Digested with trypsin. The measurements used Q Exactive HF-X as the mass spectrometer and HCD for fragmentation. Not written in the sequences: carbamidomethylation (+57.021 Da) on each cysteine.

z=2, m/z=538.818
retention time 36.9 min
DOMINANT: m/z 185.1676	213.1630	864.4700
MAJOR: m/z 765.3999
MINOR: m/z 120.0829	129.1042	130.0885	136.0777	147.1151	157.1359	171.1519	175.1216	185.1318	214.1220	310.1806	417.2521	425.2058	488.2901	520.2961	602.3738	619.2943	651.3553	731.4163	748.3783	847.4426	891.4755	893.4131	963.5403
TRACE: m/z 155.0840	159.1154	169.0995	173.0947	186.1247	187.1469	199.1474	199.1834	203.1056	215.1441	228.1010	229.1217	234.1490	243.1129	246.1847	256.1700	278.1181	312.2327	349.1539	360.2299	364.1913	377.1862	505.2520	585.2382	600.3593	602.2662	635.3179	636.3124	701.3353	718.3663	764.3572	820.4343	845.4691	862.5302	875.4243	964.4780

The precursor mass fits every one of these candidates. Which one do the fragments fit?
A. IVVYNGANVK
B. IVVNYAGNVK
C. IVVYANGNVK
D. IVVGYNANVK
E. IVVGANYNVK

Option B.

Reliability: 99%
Identified fragments: a2 = 185.1676; y8 = 864.4700; b2 = 213.1630; y7 = 765.3999; y6 = 651.3553; y1-H2O = 129.1042; y5 = 488.2901; y4 = 417.2521; y1 = 147.1151; int VN = 214.1220; y9 = 963.5403; y7-NH3 = 748.3783; Y immonium = 136.0777; int VV-CO = 171.1519; y1-NH3 = 130.0885; y8-NH3 = 847.4426; int VNY = 377.1862; y3 = 360.2299; int VN-CO = 186.1247; b3 = 312.2327; int NY = 278.1181; int AGN = 243.1129; y2 = 246.1847; int VV = 199.1474; int NYA = 349.1539